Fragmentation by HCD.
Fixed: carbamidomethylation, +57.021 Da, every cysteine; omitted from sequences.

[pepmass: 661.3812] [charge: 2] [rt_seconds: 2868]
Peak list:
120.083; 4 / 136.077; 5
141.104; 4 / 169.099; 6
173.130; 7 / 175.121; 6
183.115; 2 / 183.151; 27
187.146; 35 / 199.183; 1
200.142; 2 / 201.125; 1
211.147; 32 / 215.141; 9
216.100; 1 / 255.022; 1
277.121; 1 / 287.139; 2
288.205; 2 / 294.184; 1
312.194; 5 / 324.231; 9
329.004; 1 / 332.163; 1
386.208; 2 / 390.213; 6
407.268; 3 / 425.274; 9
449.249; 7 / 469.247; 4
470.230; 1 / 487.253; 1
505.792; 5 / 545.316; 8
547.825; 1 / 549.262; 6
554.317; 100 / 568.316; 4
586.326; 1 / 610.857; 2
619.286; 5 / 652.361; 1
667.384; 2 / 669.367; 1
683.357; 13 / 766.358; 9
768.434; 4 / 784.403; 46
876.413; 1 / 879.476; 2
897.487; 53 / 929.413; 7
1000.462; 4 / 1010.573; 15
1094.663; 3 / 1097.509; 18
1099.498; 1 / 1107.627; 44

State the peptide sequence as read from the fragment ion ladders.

The 2+ precursor at m/z 661.3812 corresponds to a neutral mass of 1320.748 Da.

y ladder as read from the C-terminus, with water plus a proton (19.018) as the base:
y1 175.121: +156.103 = R
y2 288.205: +113.084 = L/I
y 683.357: +395.152 = a gap, left open
y 784.403: +101.046 = T
y 1010.573: +226.170 = possibly L/I + L/I
y 1107.627: +97.054 = P
Whole peptide (MH+) minus the last y ion: 214.13 = a gap that fits L/I + T (order open)

b-ion series, N-terminus onward, starting at 1.007 (a proton):
b2 215.141: +214.134 = a gap that fits L/I + T (order open)
b3 312.194: +97.053 = P
b4 425.274: +113.080 = L/I
b 897.487: +472.213 = a gap, left open
Subtracting water and the last b ion from MH+: 406.26 = a gap, left open

Joining the ladders at b 425.274 and y 784.403: 113.09 = L/I
Joining the ladders at b 897.487 and y 683.357: 258.08 = possibly E + E
Joining the ladders at b 897.487 and y 288.205: 137.07 = H

These steps get as far as [gap 214.134]PLLT[gap 258.08]HLR, leaving the gaps open. L = Leu or Ile.

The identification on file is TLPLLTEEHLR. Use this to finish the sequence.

214.134: TL, 214.132 by calculation
258.08: EE, 258.085 by calculation
Total: 1320.740 Da calculated, 1320.748 Da from the precursor.

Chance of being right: 99%
Assigned peaks: 175.121 (y1); 183.151 (internal LP-CO); 187.146 (a2); 211.147 (internal LP); 215.141 (b2); 288.205 (y2); 294.184 (b3-H2O); 312.194 (b3); 324.231 (internal LPL); 407.268 (b4-H2O); 425.274 (b4); 449.249 (y7^2+); 505.792 (y8^2+); 545.316 (y9-H2O^2+); 554.317 (y9^2+); 610.857 (y10^2+); 683.357 (y5); 784.403 (y6); 879.476 (b8-H2O); 897.487 (b8); 1010.573 (y8); 1107.627 (y9)